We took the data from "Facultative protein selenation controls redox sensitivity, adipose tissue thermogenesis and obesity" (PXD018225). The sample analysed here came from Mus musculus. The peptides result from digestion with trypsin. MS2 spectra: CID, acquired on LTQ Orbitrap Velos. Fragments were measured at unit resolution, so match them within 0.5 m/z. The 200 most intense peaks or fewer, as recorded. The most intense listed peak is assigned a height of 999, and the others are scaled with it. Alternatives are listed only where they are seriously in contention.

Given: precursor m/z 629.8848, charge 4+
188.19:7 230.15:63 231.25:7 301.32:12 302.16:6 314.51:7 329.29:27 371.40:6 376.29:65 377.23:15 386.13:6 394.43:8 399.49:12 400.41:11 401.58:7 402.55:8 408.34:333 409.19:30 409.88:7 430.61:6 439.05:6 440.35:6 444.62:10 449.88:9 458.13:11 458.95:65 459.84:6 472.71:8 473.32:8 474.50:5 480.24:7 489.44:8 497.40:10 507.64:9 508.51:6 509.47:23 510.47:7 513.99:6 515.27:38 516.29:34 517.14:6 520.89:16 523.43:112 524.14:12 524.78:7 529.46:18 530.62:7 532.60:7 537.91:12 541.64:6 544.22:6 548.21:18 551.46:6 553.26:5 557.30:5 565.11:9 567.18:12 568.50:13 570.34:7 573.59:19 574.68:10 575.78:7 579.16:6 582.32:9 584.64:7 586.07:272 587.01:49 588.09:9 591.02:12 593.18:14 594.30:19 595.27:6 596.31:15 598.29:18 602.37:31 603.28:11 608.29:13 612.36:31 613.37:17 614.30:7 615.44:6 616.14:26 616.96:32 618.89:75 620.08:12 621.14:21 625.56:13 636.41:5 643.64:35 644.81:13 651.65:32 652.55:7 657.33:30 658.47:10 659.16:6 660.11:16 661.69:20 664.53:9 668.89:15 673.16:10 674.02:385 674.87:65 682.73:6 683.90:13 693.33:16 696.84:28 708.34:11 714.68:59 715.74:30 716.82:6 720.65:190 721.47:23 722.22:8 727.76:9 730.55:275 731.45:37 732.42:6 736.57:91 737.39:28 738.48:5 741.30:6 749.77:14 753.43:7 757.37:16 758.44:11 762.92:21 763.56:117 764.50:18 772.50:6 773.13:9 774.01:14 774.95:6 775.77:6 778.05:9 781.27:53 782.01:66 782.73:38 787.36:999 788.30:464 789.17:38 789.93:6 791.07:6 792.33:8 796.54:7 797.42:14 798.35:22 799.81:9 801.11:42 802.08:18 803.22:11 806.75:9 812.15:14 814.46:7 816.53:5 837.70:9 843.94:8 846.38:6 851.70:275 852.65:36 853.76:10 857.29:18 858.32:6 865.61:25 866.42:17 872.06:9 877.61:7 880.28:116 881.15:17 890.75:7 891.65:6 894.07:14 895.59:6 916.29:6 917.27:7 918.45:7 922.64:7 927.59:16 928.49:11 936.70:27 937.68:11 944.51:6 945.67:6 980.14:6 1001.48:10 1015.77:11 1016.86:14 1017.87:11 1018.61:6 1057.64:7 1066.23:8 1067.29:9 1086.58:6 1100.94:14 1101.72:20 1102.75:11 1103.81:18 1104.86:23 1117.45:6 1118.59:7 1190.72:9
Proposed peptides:
- (tmt)-VTK(tmt)EEWDIIEGLIRK(tmt), 99%
Modified residues: a TMT 6/10/11-plex tag on the N-terminus, a TMT 6/10/11-plex tag on K3 and a TMT 6/10/11-plex tag on K15 | Elemental formula: C107[13C]12H197N24[15N]3O31 | Error: +4.7 ppm | Matched intensity: 49% | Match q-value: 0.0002 | Source protein: 2,4-dienoyl-CoA reductase [(3E)-enoyl-CoA-producing], mitochondrial (Decr1, Q9CQ62) | Protein positions: 317-331 | Neutral mass: 2515.510 Da | Residues the ladder does not order: T2-K3, I9-E10, I13-R14
Annotation:
  787.36 b9++ or b3+
  674.02 b7++
  408.34 y5++
  851.70 b10++
  730.55 b8++
  586.07 y8++
  880.28 b11++
  523.43 b5++
  736.57 y10++
  376.29 y1+
  458.95 b4++
  801.11 y11++
  643.64 y9++
  329.29 b1+
  936.70 b12++
  865.61 y12++
  377.23 y1+ 13C